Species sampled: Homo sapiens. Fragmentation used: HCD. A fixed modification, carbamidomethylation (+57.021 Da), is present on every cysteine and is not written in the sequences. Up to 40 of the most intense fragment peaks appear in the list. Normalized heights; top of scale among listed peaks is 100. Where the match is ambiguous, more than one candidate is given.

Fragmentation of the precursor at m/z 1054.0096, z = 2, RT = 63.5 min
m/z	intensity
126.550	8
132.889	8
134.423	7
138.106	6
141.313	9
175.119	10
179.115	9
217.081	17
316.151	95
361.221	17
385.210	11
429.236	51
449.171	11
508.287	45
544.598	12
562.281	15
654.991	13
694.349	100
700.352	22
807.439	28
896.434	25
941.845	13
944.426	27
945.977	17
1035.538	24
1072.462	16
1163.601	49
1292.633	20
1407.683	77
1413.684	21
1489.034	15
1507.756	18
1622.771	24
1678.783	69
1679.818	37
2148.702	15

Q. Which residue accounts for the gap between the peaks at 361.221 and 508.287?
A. The peaks are 147.066 apart, matching phenylalanine (F) with residue mass 147.068.

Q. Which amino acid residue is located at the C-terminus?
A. The residue is arginine (R).

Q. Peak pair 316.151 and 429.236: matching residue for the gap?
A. Gap of 113.085 observed, consistent with residue mass 113.084 for leucine or isoleucine (L/I).

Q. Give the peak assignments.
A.
mz,ion
175.119,y1
217.081,b2
316.151,b3
361.221,y3
385.210,internal VIGD
429.236,b4
508.287,y4
694.349,y6
700.352,b7
807.439,y7
896.434,y17(2+)
944.426,b9
945.977,y18(2+)
1035.538,y9
1072.462,b11
1163.601,y11
1292.633,y12
1407.683,y13
1413.684,b14
1678.783,y16

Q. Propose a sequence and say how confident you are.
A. {"SEVIGDVDEGADLLGEFSVR": "near certain"}

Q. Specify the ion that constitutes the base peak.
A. At m/z 694.349 the ion is y6, which denotes the last 6 residues (GEFSVR), charge 1+.